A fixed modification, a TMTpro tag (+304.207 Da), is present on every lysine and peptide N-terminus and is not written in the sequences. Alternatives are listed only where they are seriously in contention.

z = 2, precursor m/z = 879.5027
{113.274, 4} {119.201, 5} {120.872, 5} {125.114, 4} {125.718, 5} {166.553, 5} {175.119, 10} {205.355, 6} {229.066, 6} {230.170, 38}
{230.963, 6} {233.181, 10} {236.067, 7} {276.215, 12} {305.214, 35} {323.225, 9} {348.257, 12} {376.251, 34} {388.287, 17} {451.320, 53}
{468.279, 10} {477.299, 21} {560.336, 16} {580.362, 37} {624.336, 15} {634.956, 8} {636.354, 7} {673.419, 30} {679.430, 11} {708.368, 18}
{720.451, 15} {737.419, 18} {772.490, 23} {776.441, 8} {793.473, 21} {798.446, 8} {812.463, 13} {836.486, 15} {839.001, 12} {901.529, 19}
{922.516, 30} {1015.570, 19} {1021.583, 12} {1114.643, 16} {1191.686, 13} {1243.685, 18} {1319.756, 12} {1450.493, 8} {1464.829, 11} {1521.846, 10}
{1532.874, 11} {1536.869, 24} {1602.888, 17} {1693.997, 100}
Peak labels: 451.320 y1 +K | 580.362 y2 +E | 679.430 y3 +V | 793.473 y4 +N | 922.516 y5 +E | 1021.583 y6 +V | 376.251 b1 +A | 477.299 b2 +T | 624.336 b3 +M[Oxidation] | 737.419 b4 +L | 836.486 b5 +V | 776.441 y4-NH3 | 560.336 b3-CH4SO | 673.419 b4-CH4SO | 772.490 b5-CH4SO | 901.529 b6-CH4SO | 1015.570 b7-CH4SO | 1114.643 b8-CH4SO | 1243.685 b9-CH4SO | 348.257 a1 | 305.214 cleaved tag
Sequence: ATM[Oxidation]LVENVEK (confidence 99%)
Modified residues: oxidation on M3; Matched intensity: 51%; Bond coverage: 9 of 9; Protein match: Long-chain-fatty-acid--CoA ligase 5 (Acsl5, Q8JZR0); Organism: Mus musculus; Observed mass: 1756.991 Da; Order taken from the database: none

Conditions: Source species: Mus musculus. The sample: strain: C57BL/6J; genotype: wild type; mixed in run: ages 6, 15, 24 and 30 months. The sample was digested using trypsin. Measured on Orbitrap Fusion Lumos.